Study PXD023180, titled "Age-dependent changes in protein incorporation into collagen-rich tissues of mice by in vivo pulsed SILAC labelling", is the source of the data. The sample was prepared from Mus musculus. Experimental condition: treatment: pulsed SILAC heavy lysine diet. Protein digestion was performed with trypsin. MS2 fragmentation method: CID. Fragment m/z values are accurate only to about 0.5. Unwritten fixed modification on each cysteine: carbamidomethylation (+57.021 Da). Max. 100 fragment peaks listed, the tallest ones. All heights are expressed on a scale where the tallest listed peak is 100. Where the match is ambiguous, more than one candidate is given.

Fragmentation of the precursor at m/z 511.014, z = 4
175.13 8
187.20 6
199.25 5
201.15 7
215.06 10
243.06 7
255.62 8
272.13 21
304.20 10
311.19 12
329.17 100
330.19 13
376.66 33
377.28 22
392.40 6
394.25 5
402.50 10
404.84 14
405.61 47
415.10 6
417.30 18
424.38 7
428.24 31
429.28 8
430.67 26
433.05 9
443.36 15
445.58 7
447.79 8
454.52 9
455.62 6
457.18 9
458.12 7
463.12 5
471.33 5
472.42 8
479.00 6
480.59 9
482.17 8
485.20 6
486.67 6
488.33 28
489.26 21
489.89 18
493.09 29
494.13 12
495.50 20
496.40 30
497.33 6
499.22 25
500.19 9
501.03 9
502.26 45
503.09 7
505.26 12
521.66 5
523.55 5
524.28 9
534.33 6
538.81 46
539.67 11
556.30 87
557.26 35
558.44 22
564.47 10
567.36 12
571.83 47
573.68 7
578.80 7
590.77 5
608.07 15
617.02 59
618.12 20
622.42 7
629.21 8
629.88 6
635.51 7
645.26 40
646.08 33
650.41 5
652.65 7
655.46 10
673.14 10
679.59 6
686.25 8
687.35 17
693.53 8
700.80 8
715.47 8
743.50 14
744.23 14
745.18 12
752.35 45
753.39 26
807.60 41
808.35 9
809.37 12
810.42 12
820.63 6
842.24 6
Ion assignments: no ion series assigned
First choice: no confident match